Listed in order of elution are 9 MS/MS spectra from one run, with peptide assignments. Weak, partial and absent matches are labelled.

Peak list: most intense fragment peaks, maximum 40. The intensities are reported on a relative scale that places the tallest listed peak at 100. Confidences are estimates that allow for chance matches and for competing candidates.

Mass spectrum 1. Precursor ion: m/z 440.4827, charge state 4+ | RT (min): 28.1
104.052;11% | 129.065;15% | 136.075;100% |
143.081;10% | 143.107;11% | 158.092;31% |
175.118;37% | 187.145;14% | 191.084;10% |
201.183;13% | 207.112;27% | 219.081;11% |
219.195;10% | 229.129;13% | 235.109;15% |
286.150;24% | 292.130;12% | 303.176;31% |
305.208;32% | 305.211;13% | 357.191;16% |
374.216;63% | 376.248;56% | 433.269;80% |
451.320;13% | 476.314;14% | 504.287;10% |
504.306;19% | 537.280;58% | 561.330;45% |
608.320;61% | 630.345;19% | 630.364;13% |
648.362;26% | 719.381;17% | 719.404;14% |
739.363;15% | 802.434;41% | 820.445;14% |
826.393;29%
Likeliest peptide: [iTRAQ8plex]-AGAGSATLSMAYAGAR, very high
Matched peaks: [(136.08, "imm(Y)"), (433.27, "b2"), (374.22, "y4"), (608.32, "y6"), (537.28, "y5"), (376.25, "b1"), (561.33, "b4"), (802.43, "b7-H2O"), (175.12, "y1"), (158.09, "y1-NH3"), (303.18, "y3"), (826.39, "y8"), (207.11, "int AY-CO"), (648.36, "b5"), (286.15, "y3-NH3"), (630.35, "b5-H2O"), (504.31, "b3"), (357.19, "y4-NH3"), (235.11, "int AY"), (129.07, "int GA"), (739.36, "y7"), (719.40, "b6"), (476.31, "a3"), (820.45, "b7"), (305.21, "intact tag"), (229.13, "y2-NH3"), (292.13, "int YAG"), (104.05, "imm(M)"), (219.08, "int SM"), (191.08, "int SM-CO")]

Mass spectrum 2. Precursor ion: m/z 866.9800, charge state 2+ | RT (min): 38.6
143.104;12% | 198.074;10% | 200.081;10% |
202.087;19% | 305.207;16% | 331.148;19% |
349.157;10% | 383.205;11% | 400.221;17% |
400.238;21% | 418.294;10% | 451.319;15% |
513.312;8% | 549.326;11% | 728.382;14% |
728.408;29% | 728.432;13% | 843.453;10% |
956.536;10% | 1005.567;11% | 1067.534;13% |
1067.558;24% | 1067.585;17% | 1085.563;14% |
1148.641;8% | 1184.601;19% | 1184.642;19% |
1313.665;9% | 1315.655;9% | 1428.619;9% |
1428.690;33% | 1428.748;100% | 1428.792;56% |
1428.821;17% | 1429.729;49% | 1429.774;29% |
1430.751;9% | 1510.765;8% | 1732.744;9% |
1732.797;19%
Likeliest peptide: [iTRAQ8plex]-PFVELDTNLPAGR, high
Matched peaks: [(728.41, "y7"), (1067.56, "y10-H2O"), (1184.64, "y11"), (1085.56, "y10"), (383.21, "y4-NH3"), (549.33, "b2"), (1005.57, "b6"), (1313.67, "y12-H2O"), (513.31, "y5")]

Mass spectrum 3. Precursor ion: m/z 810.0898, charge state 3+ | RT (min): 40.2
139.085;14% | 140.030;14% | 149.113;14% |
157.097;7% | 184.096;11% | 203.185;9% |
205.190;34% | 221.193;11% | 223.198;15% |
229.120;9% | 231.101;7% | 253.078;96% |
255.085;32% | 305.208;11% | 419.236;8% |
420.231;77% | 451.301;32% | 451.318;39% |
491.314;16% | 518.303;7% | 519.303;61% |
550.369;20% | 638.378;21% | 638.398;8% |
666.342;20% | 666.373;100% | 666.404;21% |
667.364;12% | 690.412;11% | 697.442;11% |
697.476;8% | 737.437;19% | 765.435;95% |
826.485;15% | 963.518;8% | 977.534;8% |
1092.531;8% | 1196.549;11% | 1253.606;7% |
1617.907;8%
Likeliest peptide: [iTRAQ8plex]-GITNLC[Carbamidomethyl]VIGGDGSLTGADTFR, low
Matched peaks: [(1196.55, "y12"), (690.41, "b4"), (963.52, "b6")]

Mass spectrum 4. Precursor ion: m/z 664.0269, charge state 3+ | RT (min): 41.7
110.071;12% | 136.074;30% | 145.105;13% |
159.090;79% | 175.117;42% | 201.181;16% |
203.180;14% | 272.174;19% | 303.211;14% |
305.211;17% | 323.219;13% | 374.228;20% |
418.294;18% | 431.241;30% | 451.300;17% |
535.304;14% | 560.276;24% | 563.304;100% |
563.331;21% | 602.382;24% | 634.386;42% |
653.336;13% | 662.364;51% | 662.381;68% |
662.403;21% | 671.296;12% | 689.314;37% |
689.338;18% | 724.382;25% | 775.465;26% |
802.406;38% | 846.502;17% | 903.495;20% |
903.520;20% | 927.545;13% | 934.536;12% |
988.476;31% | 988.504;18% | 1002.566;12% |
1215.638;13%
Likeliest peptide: [iTRAQ8plex]-GSNVIAGVWLEEAGQR, very high
Matched peaks: [(563.30, "b3"), (159.09, "imm(W)"), (662.38, "b4"), (634.39, "a4"), (175.12, "y1"), (802.41, "y7"), (689.31, "y6"), (988.48, "y8"), (431.24, "y4"), (775.47, "b5"), (560.28, "y5"), (903.52, "b7"), (305.21, "intact tag"), (846.50, "b6"), (535.30, "a3")]

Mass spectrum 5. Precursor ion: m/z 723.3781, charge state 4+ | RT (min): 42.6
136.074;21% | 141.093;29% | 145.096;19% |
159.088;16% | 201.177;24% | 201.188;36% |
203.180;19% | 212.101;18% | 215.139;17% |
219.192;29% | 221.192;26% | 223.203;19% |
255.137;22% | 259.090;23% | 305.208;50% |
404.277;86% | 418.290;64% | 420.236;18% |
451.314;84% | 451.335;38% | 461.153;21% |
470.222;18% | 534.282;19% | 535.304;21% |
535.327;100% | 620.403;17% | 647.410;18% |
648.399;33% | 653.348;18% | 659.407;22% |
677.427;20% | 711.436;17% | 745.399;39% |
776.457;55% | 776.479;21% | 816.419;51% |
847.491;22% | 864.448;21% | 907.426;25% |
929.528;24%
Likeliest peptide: [iTRAQ8plex]-VMLQATGETITEDDIEELM[Oxidation]K[iTRAQ8plex], high
Matched peaks: [(404.28, "b1"), (451.31, "y1"), (776.46, "b4"), (305.21, "intact tag"), (648.40, "b3"), (847.49, "b5"), (776.48, "y4-CH4SO"), (711.44, "y3"), (620.40, "a3")]

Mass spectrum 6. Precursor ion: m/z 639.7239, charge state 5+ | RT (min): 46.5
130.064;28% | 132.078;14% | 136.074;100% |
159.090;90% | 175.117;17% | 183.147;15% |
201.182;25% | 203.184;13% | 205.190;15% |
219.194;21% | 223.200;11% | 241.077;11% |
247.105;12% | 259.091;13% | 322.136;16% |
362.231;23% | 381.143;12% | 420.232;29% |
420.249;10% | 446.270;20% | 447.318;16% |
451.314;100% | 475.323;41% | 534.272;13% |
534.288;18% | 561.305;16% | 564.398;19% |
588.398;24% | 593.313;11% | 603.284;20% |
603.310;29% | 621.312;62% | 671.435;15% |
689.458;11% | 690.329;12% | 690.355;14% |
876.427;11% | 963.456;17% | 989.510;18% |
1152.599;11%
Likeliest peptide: [iTRAQ8plex]-DGGSPITGYLVEYQEEGTEDWIK[iTRAQ8plex], high
Matched peaks: [(451.31, "y1"), (136.07, "imm(Y)"), (159.09, "imm(W)"), (621.31, "b4"), (420.23, "b1"), (603.31, "b4-H2O"), (564.40, "y2"), (534.29, "b3"), (989.51, "b8"), (322.14, "int TGY"), (259.09, "int EE"), (593.31, "a4"), (1152.60, "b9")]

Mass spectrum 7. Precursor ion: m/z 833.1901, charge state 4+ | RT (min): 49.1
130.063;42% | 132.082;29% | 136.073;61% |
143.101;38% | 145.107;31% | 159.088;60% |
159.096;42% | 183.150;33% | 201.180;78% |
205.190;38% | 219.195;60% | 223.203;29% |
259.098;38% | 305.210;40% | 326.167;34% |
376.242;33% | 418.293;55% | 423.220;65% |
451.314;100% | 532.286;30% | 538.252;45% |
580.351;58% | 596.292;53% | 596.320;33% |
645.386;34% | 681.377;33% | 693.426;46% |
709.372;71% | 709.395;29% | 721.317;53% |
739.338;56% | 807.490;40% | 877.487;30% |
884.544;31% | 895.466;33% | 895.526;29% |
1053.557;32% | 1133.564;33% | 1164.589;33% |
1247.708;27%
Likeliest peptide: [iTRAQ8plex]-GSM[Oxidation]LVSWTPPLDNGGSPITGYWLEK[iTRAQ8plex], low
Matched peaks: [(451.31, "y1"), (136.07, "imm(Y)"), (580.35, "y2"), (596.29, "b3"), (305.21, "intact tag"), (645.39, "b4-CH4SO"), (1164.59, "b8-H2O"), (877.49, "b6-H2O"), (709.40, "b4")]

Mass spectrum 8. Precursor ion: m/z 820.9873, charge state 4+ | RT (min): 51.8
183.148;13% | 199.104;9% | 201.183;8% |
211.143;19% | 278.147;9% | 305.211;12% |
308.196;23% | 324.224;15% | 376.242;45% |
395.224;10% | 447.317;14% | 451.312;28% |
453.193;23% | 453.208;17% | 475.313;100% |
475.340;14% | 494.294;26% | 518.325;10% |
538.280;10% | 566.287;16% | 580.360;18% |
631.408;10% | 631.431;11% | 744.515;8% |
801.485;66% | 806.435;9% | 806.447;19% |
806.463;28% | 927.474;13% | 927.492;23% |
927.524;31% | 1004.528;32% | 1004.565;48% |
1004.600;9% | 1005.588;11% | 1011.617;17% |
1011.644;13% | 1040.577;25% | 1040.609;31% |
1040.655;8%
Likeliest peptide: [iTRAQ8plex]-AVPPEEIPPTVVPPIPLLLPTPEEK[iTRAQ8plex], high
Matched peaks: [(475.31, "b2"), (1004.57, "y6"), (927.52, "b6"), (1040.61, "b7"), (806.46, "y4"), (451.31, "y1"), (580.36, "y2"), (566.29, "int PPEEI"), (447.32, "a2"), (395.22, "y4-NH3++")]

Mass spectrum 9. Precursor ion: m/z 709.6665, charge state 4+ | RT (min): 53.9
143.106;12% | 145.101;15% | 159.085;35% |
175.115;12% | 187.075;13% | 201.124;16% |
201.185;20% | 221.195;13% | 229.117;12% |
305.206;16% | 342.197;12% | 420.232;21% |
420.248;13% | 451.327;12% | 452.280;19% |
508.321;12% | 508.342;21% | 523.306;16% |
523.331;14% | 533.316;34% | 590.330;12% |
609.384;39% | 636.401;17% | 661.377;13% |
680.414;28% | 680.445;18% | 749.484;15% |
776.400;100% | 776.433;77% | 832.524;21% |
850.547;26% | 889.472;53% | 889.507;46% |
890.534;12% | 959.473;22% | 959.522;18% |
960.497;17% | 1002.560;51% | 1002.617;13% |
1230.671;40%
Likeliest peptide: [iTRAQ8plex]-DLGADIILDIATLTGAQGIATGK[iTRAQ8plex], high
Matched peaks: [(776.40, "b5"), (1002.56, "b7"), (889.51, "b6"), (1230.67, "b9"), (609.38, "y3"), (533.32, "b2"), (680.41, "y4"), (420.23, "b1"), (508.34, "y2"), (832.52, "y6-H2O"), (661.38, "b4"), (590.33, "b3"), (229.12, "int DI"), (342.20, "int DII")]

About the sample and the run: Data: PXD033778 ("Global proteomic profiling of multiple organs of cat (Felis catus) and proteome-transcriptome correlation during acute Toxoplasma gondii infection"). organism=Felis catus. Experimental condition: time: 7 days post-infection. Proteins were proteolysed with trypsin. Measured on TripleTOF 5600.